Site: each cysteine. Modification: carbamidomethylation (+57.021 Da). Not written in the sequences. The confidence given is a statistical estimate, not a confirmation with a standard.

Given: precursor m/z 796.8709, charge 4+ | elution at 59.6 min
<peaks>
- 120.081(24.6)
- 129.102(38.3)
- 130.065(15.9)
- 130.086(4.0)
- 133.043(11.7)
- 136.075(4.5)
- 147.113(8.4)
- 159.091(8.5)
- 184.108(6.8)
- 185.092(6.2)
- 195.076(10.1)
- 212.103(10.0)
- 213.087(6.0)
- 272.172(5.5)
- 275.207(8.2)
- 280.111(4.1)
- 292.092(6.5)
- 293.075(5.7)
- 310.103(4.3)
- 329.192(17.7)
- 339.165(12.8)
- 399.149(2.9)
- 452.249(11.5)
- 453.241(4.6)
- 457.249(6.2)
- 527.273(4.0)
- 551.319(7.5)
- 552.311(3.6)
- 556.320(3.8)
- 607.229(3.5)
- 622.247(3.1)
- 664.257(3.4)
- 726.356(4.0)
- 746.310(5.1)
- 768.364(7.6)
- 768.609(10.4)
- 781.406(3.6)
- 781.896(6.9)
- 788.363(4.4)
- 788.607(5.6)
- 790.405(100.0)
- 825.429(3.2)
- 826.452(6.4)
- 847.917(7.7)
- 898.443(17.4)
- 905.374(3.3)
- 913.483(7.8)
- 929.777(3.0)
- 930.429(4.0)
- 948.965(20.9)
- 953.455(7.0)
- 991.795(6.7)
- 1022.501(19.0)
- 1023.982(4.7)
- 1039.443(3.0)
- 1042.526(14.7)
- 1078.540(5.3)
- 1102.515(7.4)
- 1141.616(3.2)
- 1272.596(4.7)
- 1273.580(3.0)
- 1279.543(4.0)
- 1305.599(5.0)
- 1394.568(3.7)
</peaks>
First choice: NPDADKGPWCFTTDPSVRWEYCNLKK
Posterior probability: 0.99
Could also be: none found
Molecular formula: C141H206N38O43S2; Calculated monoisotopic mass: 3183.4542 Da; Precursor mass error: +0.1 ppm; Backbone bonds with an ion: 14 of 25; Protein: Plasminogen (PLG, P00747); Position in protein: 428-453; Taxon: Homo sapiens
Annotated peaks:
147.113,y1
275.207,y2
825.429,y6
790.405,y12++
527.273,y12+++
847.917,y13++
898.443,y14++
948.965,y15++
1022.501,y16++
1102.515,y17++
1272.596,y20++
929.777,y22+++
953.455,y23+++
991.795,y24+++
768.364,y25++++
212.103,b2
129.102,y1-H2O
130.086,y1-NH3
781.406,y12-H2O++
781.896,y12-NH3++
195.076,b2-NH3
310.103,b3-NH3
184.108,a2
185.092,int(PS)
213.087,int(PD)
399.149,int(PDAD)
120.081,immonium F
133.043,immonium C(cam)
136.075,immonium Y
159.091,immonium W
768.609,y25++++ iso1

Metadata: Taxon: Homo sapiens. Conditions of this sample: material: ejaculated spermatozoa. Proteins were subjected to digestion with trypsin. Tandem mass spectra were obtained by HCD.